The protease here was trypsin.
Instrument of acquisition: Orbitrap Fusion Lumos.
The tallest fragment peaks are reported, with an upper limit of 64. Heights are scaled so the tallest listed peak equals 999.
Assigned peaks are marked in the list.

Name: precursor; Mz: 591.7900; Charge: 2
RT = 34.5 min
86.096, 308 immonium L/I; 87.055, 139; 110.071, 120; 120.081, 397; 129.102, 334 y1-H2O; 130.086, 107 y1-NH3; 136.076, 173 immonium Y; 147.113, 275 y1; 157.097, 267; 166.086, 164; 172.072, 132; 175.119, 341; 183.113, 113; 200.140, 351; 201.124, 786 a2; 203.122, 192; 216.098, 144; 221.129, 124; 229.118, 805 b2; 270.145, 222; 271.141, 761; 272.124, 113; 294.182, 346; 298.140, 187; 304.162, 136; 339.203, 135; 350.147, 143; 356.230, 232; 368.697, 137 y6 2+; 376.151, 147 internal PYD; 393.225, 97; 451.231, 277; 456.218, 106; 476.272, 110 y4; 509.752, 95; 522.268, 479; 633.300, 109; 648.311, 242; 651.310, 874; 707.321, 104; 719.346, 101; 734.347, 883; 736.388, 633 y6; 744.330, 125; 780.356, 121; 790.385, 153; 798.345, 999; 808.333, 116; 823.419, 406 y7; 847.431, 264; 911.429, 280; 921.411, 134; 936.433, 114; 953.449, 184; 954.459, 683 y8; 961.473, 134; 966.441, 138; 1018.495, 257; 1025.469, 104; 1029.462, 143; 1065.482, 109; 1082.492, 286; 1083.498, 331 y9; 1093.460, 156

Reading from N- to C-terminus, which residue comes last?
K (lysine).

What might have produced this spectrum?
{"VEMSPYDLTK": 0.99}
Probable co-eluting peptide: MVYAAPDFGGR, charge 2, m/z 592.28; its peaks: 175.12 [y1], 648.31 [y6], 719.35 [y7], 790.39 [y8], 953.45 [y9]